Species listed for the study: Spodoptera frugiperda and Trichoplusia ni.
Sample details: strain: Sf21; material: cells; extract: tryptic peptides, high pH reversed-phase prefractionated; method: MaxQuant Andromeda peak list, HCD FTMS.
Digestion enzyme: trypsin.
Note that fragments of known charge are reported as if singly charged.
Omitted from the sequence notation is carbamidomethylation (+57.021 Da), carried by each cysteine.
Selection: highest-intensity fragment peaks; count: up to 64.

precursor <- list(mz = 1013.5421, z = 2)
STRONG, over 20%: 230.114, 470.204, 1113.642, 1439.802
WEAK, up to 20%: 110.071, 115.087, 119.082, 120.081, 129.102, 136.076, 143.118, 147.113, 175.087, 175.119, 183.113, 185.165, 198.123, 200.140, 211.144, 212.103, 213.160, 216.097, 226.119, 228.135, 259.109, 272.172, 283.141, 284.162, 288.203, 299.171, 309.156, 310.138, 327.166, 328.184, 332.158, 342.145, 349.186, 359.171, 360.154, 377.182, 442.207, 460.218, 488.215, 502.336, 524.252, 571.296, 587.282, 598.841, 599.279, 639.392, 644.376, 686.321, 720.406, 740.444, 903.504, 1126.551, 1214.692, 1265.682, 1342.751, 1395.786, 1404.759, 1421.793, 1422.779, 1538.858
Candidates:
1) [Gln->pyro-Glu]-QFTQVPQTPLYTHTLLR [99%]
Modified residues: cyclisation to pyroglutamate on the N-terminus
Chemical formula: C94H144N24O26
Error: +0.6 ppm
Matched intensity: 86%
Bonds covered: 13 of 16
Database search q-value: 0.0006
Residues the ladder does not order: Q1-F2, P9-L10, T14-L15
Assignments:
110.071: imm(H)
120.081: imm(F)
136.076: imm(Y)
175.119: y1
198.123: int(PQ-CO)
200.140: int(QV-CO)
211.144: int(PL)
212.103: int(TQ-H2O)
226.119: int(PQ)
228.135: int(QV)
230.114: int(TQ)
259.109: b2
288.203: y2
309.156: int(PQT-H2O)
327.166: int(PQT)
332.158: a3
342.145: b3-H2O
359.171: int(FTQ-H2O)
360.154: b3
377.182: int(FTQ)
460.218: a4
470.204: b4-H2O
488.215: b4
502.336: y4
587.282: b5
598.841: y10-H2O(2+)
639.392: y5
720.406: y12(2+)
740.444: y6
903.504: y7
1113.642: y9
1214.692: y10
1342.751: y11
1421.793: y12-H2O
1422.779: y12-NH3
1439.802: y12
1538.858: y13